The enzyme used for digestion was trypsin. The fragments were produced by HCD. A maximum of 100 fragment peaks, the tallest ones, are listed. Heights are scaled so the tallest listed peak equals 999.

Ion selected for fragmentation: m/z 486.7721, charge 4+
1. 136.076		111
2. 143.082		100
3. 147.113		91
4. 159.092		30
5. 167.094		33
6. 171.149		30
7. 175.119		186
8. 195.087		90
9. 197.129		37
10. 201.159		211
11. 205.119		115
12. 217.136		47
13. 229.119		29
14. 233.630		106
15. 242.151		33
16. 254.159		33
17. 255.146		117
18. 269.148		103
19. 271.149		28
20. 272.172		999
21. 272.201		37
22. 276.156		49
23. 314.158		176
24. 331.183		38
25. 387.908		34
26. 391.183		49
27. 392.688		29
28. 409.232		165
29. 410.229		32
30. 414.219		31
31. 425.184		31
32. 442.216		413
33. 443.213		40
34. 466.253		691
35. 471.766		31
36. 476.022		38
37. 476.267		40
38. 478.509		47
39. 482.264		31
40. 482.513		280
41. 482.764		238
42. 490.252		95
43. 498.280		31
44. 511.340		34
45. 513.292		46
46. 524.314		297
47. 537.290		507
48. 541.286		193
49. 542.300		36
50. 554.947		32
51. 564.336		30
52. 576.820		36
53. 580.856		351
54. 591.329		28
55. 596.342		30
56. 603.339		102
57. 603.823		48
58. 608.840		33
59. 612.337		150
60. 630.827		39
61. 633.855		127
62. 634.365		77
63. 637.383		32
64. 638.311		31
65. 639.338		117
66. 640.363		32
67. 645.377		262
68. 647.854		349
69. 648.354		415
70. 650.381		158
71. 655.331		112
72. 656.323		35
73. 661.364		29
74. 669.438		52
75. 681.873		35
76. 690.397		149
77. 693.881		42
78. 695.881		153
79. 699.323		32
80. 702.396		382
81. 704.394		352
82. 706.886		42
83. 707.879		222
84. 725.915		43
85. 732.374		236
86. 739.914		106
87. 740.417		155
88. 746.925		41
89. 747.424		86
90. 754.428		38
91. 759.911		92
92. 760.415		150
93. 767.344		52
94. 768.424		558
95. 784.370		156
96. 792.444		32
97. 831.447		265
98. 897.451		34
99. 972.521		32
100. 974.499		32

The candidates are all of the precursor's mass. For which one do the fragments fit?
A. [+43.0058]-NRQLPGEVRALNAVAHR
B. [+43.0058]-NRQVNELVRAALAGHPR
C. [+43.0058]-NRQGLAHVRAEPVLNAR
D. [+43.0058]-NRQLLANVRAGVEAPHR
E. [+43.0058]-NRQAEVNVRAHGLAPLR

Choice B ([+43.0058]-NRQVNELVRAALAGHPR). Number of matched b and y ions: 4 for A, 29 for B, 5 for C, 8 for D and 4 for E.

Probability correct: 0.99
What each peak is:
272.172: y2
466.253: y4
768.424: b14(2+)
537.290: y5
648.354: b11(2+) iso1
442.216: b3
702.396: y13(2+)
704.394: b12(2+)
580.856: y11(2+)
647.854: b11(2+)
524.314: y10(2+)
482.513: p-17(4+)
645.377: y12(2+)
482.764: p-17(4+) iso1
541.286: b4
175.119: y1
314.158: b2
409.232: y3
650.381: y6
784.370: b6
740.417: b13(2+) iso1
695.881: b12-17(2+)
760.415: b14-17(2+) iso1
612.337: b10(2+)
255.146: y2-17
639.338: b11-17(2+)
205.119: y3(2+)
655.331: b5
233.630: y4(2+)
739.914: b13(2+)
269.148: y5(2+)
143.082: AA internal
490.252: b8-17(2+)
759.911: b14-17(2+)
195.087: GH internal
767.344: b6-17
603.823: b10-17(2+)
513.292: a4
693.881: y13-17(2+)
576.820: b9(2+)
897.451: b7
167.094: GH-28 internal
242.151: LAG internal
254.159: y2-18
792.444: y8
482.264: p-18(4+)
498.280: RQVN internal
414.219: a3
596.342: y16(3+)
392.688: b6(2+)
271.149: b4(2+)